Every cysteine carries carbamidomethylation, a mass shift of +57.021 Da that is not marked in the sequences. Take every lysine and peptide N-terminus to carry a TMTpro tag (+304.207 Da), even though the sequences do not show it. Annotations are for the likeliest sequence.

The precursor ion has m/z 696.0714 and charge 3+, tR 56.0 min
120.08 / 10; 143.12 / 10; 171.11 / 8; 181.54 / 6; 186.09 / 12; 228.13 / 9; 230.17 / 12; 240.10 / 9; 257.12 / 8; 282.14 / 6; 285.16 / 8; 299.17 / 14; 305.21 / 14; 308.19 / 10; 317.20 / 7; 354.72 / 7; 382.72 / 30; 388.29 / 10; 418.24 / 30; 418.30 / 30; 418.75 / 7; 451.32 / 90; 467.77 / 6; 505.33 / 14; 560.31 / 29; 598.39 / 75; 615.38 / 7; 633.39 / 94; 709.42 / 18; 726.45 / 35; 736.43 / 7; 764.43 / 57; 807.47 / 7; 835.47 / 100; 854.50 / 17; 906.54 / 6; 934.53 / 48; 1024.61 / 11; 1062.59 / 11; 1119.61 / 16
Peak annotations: y1 (451.32); y2 (598.39); y3 (726.45); y4 (854.50); y6 (1024.61); b1 (418.30); b2 (505.33); b3 (633.39); b4 (764.43); b5 (835.47); b6 (934.53); b7 (1062.59); b8 (1119.61); y3-17 (709.42); b3-18 (615.38); a4 (736.43); a5 (807.47); a6 (906.54); int AV-28 (143.12); int AV (171.11); int QG (186.09); int VQ (228.13); int QQ (257.12); int VQG (285.16); int AVQ (299.17); imm(F) (120.08); whole tag (305.21)
First choice: LSQMAVQGLQQFK 0.99
Mods: only the fixed ones
Formula: C81[13C]14H158N20[15N]4O25S
Calculated monoisotopic mass: 2085.1902 Da
Precursor mass error: +1.1 ppm
Bond coverage: 12 of 12
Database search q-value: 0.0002
Protein match: Translocation protein SEC63 homolog (Sec63, Q8VHE0)
Position in protein: 369-381

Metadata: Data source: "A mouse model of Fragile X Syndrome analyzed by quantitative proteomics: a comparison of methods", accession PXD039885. The sample was taken from Mus musculus. The sample: material: cerebellum; tmt mix: wild type and Fmr1 knockout. Proteolytic enzyme: trypsin. How were the spectra acquired? On Orbitrap Eclipse, using HCD.